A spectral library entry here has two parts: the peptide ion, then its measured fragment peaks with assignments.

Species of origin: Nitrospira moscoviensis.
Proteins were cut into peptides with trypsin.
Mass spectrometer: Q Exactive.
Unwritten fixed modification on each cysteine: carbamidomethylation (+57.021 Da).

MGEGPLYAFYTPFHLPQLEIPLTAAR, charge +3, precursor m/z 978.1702
[1715.871, 41];
[1702.959, 110] "y15";
[1584.829, 53];
[1471.740, 77];
[1458.845, 42] "y13";
[1370.704, 46] "b25-H2O^2";
[1321.779, 160] "y12";
[1269.644, 28];
[1208.694, 1000] "y11";
[1191.675, 27] "y11-NH3";
[1174.620, 61] "y20^2";
[1141.573, 47];
[1140.585, 68];
[1111.651, 36] "y10";
[1093.091, 71] "y19^2";
[1057.567, 49] "y18^2";
[1027.454, 27];
[1024.518, 35];
[1018.521, 28];
[984.573, 34];
[983.584, 72] "y9";
[970.502, 31];
[949.494, 28];
[906.446, 59];
[905.438, 43];
[903.010, 29];
[902.523, 34];
[901.382, 22];
[870.500, 84] "y8";
[864.393, 41];
[851.983, 77] "y15^2";
[844.837, 45];
[836.410, 30];
[834.403, 37];
[801.362, 25] "b8-H2O";
[793.379, 22];
[759.378, 30];
[748.342, 22];
[747.363, 30];
[742.480, 27];
[741.467, 90] "y7";
[729.924, 22] "y13^2";
[720.332, 25];
[646.296, 29];
[628.376, 218] "y6";
[615.330, 24];
[611.354, 28] "y6-NH3";
[604.850, 37] "y11^2";
[596.322, 48];
[585.272, 27] "b6";
[581.328, 29] "internal PQLEI";
[567.254, 31] "b6-H2O";
[557.273, 37] "a6";
[539.265, 23];
[511.248, 32];
[509.273, 33];
[502.249, 204];
[495.270, 78] "internal PFHL";
[492.245, 22];
[483.227, 38];
[468.237, 27];
[467.274, 22];
[445.244, 28] "internal PLYA";
[443.193, 34];
[426.212, 62];
[424.253, 29];
[414.232, 22];
[403.234, 28];
[399.211, 24];
[382.182, 114];
[379.196, 25];
[375.130, 26] "b4";
[374.205, 39] "internal PLY";
[356.145, 31];
[354.189, 24];
[351.201, 47];
[340.160, 23];
[339.200, 36] "internal LPQ";
[329.181, 29];
[318.110, 26] "b3";
[314.145, 23];
[311.170, 32];
[286.174, 41] "internal LTA";
[283.142, 22];
[276.155, 43];
[268.164, 69] "internal GPL";
[266.113, 29];
[258.144, 55];
[256.165, 30];
[251.149, 55] "internal HL";
[245.130, 29];
[244.092, 74] "internal GEG";
[243.108, 23];
[242.149, 79] "internal QL";
[240.169, 25];
[226.118, 57] "internal PQ";
[223.153, 29] "internal HL-CO";
[219.112, 29] "internal AF";
[217.134, 24];
[211.143, 89] "internal PL"
Certainty: confident, 99%

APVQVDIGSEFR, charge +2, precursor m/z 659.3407
[1231.606, 76];
[1187.701, 65];
[1149.568, 209];
[1118.522, 203];
[1105.550, 62];
[1103.560, 396];
[1075.622, 59];
[1050.523, 353] "y9";
[1034.490, 81];
[1033.504, 236];
[1032.511, 205] "y9-H2O";
[987.480, 184];
[986.627, 69];
[922.457, 499] "y8";
[917.491, 157];
[904.478, 87];
[901.455, 87];
[900.469, 359];
[823.392, 526] "y7";
[816.532, 341];
[804.414, 405];
[745.492, 126];
[708.365, 484] "y6";
[693.332, 64];
[691.333, 674] "y6-NH3";
[666.348, 122];
[632.412, 117];
[596.278, 76];
[595.282, 234] "y5";
[590.283, 137];
[516.755, 130] "y9-H2O^2";
[512.303, 70];
[503.295, 74];
[501.375, 94];
[489.236, 94];
[484.312, 67];
[484.197, 97];
[467.286, 77];
[456.206, 123];
[450.737, 154];
[438.196, 72];
[429.251, 136];
[418.202, 120];
[413.238, 129];
[402.208, 147];
[399.223, 231];
[396.221, 167] "b4";
[391.159, 69];
[388.290, 171];
[374.132, 105];
[371.118, 206];
[358.215, 75];
[325.185, 298] "internal PVQ";
[322.186, 277] "y2";
[316.168, 134];
[314.097, 155];
[311.170, 80];
[300.154, 256];
[286.138, 222] "internal DIG";
[285.193, 94];
[284.195, 96];
[275.207, 169];
[268.164, 198] "b3";
[262.118, 131];
[260.086, 76];
[250.154, 155] "b3-H2O";
[245.129, 86];
[245.091, 146];
[242.186, 133];
[242.148, 75];
[229.117, 82];
[228.133, 175];
[227.174, 104];
[217.096, 138];
[215.138, 106];
[213.159, 485];
[199.180, 61];
[199.071, 204];
[197.127, 212];
[189.086, 125];
[185.164, 1000];
[185.128, 80];
[181.059, 60];
[175.118, 733] "y1";
[171.076, 84];
[169.133, 385];
[169.096, 603] "b2";
[158.092, 67] "y1-NH3";
[157.097, 109];
[147.113, 114];
[143.117, 68];
[141.102, 512] "a2";
[136.075, 131];
[129.102, 653];
[120.080, 978] "F immonium";
[112.087, 87] "R-NH3 immonium";
[110.071, 109];
[104.053, 117];
[102.055, 168] "E immonium";
[101.071, 168] "Q immonium"
Certainty: confident, 99%